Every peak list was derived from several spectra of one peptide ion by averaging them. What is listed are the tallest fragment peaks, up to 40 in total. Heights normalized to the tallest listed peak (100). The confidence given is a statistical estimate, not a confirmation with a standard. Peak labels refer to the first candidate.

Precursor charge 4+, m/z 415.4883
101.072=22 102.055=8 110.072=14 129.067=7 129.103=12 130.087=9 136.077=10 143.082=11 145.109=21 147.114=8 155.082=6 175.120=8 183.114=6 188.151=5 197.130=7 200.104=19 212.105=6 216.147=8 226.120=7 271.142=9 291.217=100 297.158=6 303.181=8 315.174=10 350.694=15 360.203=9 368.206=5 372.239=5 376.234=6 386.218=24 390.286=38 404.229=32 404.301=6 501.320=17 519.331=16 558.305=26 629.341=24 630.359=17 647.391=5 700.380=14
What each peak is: 291.217 is y1 +K[iTRAQ4plex], 390.286 is y2 +V, 519.331 is y3 +E, 647.391 is y4 +Q, 216.147 is b1 +[iTRAQ4plex]-A, 303.181 is b2 +S, 404.229 is b3 +T, 558.305 is b5 +PG, 629.341 is b6 +A, 700.380 is b7 +A, 501.320 is y3-H2O, 630.359 is y4-NH3, 386.218 is b3-H2O, 188.151 is a1, 376.234 is a3, 129.067 is internal-GA, 143.082 is internal-AA, 155.082 is internal-PG, 200.104 is internal-AQ, 226.120 is internal-PGA, 271.142 is internal-AAQ, 297.158 is internal-PGAA, 101.072 is imm Q, 102.055 is imm E, 145.109 is intact tag
Best hit: [iTRAQ4plex]-ASTPGAAAQIQEVK[iTRAQ4plex], near certain
Modified residues: an iTRAQ 4-plex tag on the N-terminus and an iTRAQ 4-plex tag on K14; Molecular formula: C66[13C]6H123N19[15N]2O23; Monoisotopic mass: 1657.9243 Da; Matched intensity: 78%; Backbone bonds with an ion: 10 of 13; Residues the ladder does not order: P4-G5, A8-I10

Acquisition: Derived from Plasmodium falciparum. Fragmentation type: HCD.